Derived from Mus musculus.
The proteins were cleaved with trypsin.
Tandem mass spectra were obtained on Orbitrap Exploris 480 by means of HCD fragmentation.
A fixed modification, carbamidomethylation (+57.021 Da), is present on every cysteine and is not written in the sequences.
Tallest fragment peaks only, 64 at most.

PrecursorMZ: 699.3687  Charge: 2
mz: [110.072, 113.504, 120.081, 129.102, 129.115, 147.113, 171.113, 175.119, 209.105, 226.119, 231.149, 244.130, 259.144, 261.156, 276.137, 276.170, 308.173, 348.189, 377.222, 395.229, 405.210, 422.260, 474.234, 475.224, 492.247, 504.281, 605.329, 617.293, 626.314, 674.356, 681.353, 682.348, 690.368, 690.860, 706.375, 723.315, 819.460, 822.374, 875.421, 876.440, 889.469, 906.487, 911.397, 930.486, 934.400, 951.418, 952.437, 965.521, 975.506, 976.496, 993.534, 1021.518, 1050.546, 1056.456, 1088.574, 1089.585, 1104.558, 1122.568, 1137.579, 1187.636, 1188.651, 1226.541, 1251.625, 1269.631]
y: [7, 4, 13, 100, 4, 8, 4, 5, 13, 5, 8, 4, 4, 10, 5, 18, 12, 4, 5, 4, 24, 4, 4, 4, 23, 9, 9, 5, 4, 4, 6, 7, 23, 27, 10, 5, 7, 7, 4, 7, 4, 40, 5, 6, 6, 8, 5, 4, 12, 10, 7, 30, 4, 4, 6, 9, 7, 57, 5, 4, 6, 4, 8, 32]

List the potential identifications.
KFTN[Deamidated]SLTTVGSNK (very strong)

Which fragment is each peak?
129.102 y1-H2O, 1122.568 y11, 906.487 y9, 1269.631 y12, 1021.518 y10, 690.860 p-NH3++, 405.210 y4, 492.247 b4, 690.368 p-H2O++, 276.170 b2, 120.081 imm(F), 975.506 b9-H2O, 261.156 y2, 976.496 b9-NH3, 706.375 y7, 504.281 y5, 605.329 y6, 1251.625 b12, 147.113 y1, 876.440 b8-H2O, 1104.558 y11-H2O, 819.460 y8, 993.534 b9, 1137.579 b11, 377.222 b3, 475.224 b4-NH3, 259.144 b2-NH3, 626.314 b12++, 348.189 y3, 474.234 b4-H2O, 889.469 y9-NH3, 1050.546 b10, 674.356 b6-H2O, 244.130 y2-NH3

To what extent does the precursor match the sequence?
The theoretical value, m/z 699.3672, yields a relative error of +2.2 ppm.

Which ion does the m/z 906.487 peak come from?
m/z 906.487 is identified as y9, representing the last 9 residues (SLTTVGSNK), charge 1+.

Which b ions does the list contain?
b2, b3, b4, b9, b10, b11 and b12.

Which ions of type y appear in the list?
y1, y2, y3, y4, y5, y6, y7, y8, y9, y10, y11 and y12.